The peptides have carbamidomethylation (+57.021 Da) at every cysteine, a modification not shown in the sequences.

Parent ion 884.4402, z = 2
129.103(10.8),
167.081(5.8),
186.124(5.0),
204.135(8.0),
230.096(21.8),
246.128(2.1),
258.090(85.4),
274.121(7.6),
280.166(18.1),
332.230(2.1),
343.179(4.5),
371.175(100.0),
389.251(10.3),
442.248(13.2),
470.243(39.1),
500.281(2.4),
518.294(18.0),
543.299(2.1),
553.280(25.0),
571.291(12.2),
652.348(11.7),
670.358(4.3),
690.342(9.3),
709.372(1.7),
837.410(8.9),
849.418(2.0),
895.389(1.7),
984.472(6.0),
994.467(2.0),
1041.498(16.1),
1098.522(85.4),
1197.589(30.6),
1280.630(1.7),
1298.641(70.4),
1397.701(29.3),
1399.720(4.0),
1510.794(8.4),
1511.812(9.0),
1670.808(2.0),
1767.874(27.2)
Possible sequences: {"PCLVTVGGFFGDEGKGK": "99%"}
Modifications: only the fixed ones
Formula: C79H122N20O24S
Monoisotopic mass: 1766.8662 Da
Precursor mass error: -0.2 ppm
Explained intensity: 94%
Bonds covered: 14 of 16
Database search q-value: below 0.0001
Protein: Adenylosuccinate synthetase (purA, A0A060HL88)
Taxon: Nitrososphaera viennensis
Residues whose order the peaks leave open: G11-D12, G16-K17
Interpreted peaks: 129.10: y1-18 | 186.12: y2-18 | 204.14: y2 | 230.10: a2 | 246.13: CL-28 internal | 258.09: b2 | 274.12: CL internal | 332.23: y3 | 343.18: a3 | 371.18: b3 | 389.25: y4 | 442.25: a4 | 470.24: b4 | 500.28: y5-18 | 518.29: y5 | 543.30: a5 | 553.28: b5-18 | 571.29: b5 | 652.35: b6-18 | 670.36: b6 | 690.34: y7 | 709.37: b7-18 | 837.41: y8 | 984.47: y9 | 1041.50: y10 | 1098.52: y11 | 1197.59: y12 | 1280.63: y13-18 | 1298.64: y13 | 1397.70: y14 | 1510.79: y15 | 1670.81: y16 | 1767.87: p

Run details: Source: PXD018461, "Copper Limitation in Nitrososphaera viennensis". The sample was sourced from Nitrososphaera viennensis EN76. Recorded for this sample: strain: EN76; material: cells; treatment: copper limitation (TETA chelator); time: 13 days; extract: TRIzol protein extract. Proteins were subjected to digestion with trypsin. The data come from Q Exactive Plus. The software merged each recognised isotope cluster into one peak at charge 1.